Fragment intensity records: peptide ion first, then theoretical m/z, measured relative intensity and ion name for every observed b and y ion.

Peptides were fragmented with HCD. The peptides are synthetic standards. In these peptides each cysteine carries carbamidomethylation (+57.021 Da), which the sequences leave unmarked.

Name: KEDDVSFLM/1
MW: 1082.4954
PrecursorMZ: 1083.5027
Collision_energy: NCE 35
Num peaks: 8
258.145 28 b2+
263.142 10 y2+
373.172 79 b3+
488.199 100 b4+
587.267 63 b5+
674.299 35 b6+
821.368 55 b7+
934.452 34 b8+

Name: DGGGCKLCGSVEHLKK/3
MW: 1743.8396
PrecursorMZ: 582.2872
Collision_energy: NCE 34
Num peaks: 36
147.113 98 y1+
173.056 100 b2+
230.077 34 b3+
263.179 22 y4++
275.208 73 y2+
287.099 14 b4+
288.116 8 b6++
327.700 5 y5++
377.235 20 y6++
388.292 40 y3+
420.751 18 y7++
447.129 22 b5+
449.261 20 y8++
496.700 8 b10++
525.351 62 y4+
529.277 34 y9++
575.224 28 b6+
585.819 21 y10++
649.866 25 y11++
654.393 64 y5+
679.285 29 b13++
688.308 46 b7+
729.881 20 y12++
735.827 10 b14++
753.462 38 y6+
758.392 38 y13++
786.903 79 y14++
799.874 14 b15++
815.414 31 y15++
840.494 26 y7+
897.515 76 y8+
905.360 13 b9+
992.392 14 b10+
1057.546 43 y9+
1170.630 24 y10+
1220.503 11 b12+

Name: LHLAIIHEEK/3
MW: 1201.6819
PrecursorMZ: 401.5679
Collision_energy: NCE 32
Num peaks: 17
147.113 27 y1+
251.150 100 b2+
271.632 20 y4++
276.155 9 y2+
328.174 9 y5++
364.234 17 b3+
384.716 8 y6++
405.198 15 y3+
420.235 8 y7++
435.271 62 b4+
476.777 7 y8++
542.257 55 y4+
545.306 7 y9++
548.355 32 b5+
655.341 30 y5+
768.425 18 y6+
839.462 19 y7+

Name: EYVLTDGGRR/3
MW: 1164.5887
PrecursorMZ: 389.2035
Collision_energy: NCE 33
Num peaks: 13
175.119 21 y1+
194.624 1 y3++
223.135 88 y4++
280.649 13 y5++
293.113 4 b2+
331.172 66 y6++
387.714 100 y7++
437.249 42 y8++
445.263 8 y4+
518.780 4 y9++
560.290 6 y5+
661.338 6 y6+
774.422 1 y7+

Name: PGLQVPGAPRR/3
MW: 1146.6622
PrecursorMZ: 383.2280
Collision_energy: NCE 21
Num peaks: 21
155.081 13 b2+
175.119 2 y1+
214.640 1 y3++
250.159 1 y4++
268.166 5 b3+
278.669 1 y5++
327.196 16 y6++
376.730 15 y7++
396.224 5 b4+
428.273 2 y3+
440.759 26 y8++
487.283 1 b10++
495.293 3 b5+
497.301 29 y9++
499.310 1 y4+
525.812 100 y10++
556.331 1 y5+
649.367 1 b7+
653.384 6 y6+
720.404 1 b8+
752.453 1 y7+

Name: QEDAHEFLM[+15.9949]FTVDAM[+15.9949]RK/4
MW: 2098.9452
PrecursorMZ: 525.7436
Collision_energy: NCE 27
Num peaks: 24
147.113 22 y1+
258.108 8 b2+
261.147 37 y4++
318.660 12 y5++
368.195 15 y6++
377.516 10 y9+++
415.211 9 y10+++
418.718 37 y7++
492.253 100 y8++
521.286 23 y4+
552.934 13 y13+++
559.235 11 b9++
565.770 95 y9++
576.613 24 y14+++
614.955 63 y15+++
622.312 62 y10++
632.769 5 b10++
636.313 59 y5+
651.954 7 b16+++
657.969 16 y16+++
695.846 19 y11++
735.382 33 y6+
760.368 13 y12++
836.429 13 y7+